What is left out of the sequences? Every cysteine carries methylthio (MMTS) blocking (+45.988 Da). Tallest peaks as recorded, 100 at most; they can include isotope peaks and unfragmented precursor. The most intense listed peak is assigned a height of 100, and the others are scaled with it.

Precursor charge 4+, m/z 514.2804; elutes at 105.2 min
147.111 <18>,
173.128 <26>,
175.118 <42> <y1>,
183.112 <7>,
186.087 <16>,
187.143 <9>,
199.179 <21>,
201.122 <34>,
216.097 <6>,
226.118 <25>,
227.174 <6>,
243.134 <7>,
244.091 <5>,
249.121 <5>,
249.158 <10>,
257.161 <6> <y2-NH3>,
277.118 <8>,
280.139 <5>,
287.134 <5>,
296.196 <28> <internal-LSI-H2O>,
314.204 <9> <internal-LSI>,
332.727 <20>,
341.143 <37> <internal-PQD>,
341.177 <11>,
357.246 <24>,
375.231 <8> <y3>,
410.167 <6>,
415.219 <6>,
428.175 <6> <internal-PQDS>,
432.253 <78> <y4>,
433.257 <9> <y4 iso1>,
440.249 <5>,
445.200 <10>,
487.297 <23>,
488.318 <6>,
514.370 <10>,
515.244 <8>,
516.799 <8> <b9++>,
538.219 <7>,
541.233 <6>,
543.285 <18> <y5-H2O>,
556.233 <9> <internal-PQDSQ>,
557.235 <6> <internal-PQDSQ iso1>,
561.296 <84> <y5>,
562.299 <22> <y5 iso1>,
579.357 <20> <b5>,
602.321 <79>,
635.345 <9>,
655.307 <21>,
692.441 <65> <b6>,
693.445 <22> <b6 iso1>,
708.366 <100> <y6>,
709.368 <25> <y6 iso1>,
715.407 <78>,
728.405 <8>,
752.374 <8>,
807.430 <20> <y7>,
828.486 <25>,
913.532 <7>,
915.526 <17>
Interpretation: HKLSIIPQDSQVFEGTVR
Confidence: 0.99
Cleavages seen: 9 of 17
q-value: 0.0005
Organism: Saccharomyces cerevisiae
Measured neutral mass: 2053.092 Da
Residues the ladder does not order: H1-I5, P7-D9, S10-Q11, T16-V17

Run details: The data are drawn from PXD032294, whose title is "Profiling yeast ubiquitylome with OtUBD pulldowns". Source organism: Saccharomyces cerevisiae. The enzyme used for digestion was trypsin. The mass spectrometer was Q Exactive.